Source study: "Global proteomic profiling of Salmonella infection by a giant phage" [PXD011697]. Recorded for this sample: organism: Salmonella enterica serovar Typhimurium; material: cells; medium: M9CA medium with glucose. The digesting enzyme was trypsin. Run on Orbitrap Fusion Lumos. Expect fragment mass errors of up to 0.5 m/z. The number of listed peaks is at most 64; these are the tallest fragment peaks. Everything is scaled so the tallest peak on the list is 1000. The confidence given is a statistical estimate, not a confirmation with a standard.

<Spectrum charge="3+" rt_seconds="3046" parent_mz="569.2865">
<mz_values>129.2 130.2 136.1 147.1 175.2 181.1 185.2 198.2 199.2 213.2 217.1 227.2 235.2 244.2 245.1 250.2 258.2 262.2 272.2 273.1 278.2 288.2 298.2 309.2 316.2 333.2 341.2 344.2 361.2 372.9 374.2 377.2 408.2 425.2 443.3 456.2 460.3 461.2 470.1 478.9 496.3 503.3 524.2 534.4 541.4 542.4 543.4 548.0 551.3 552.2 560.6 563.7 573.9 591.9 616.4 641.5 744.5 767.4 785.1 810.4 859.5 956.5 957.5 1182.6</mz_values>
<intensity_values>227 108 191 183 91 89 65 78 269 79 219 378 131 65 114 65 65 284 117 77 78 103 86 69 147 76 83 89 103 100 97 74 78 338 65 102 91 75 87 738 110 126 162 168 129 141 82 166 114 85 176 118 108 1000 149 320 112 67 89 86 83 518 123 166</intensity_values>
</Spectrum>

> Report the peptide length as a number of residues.
Peptide length = 15 residues.

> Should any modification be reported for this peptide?
The answer is yes: oxidation on M1.

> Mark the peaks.
147.1: y1
374.2: y4
503.3: y5
616.4: y6
744.5: y7
372.9: y7²⁺
859.5: y8
956.5: y9
478.9: y9²⁺
1182.6: y11
591.9: y11²⁺
641.5: y12²⁺
262.2: b2
425.2: b3
213.2: b3²⁺
524.2: b4
129.2: y1-H2O
534.4: y10-H2O²⁺
244.2: b2-H2O
408.2: b3-NH3
496.3: a4
563.7: precursor-H2O³⁺
136.1: immonium Y
957.5: y9 M+1

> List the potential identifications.
M(+15.99)NYVPEPDKIEAGVK
P(correct): 99%

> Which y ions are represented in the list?
y1, y4, y5, y6, y7, y8, y9, y11 and y12.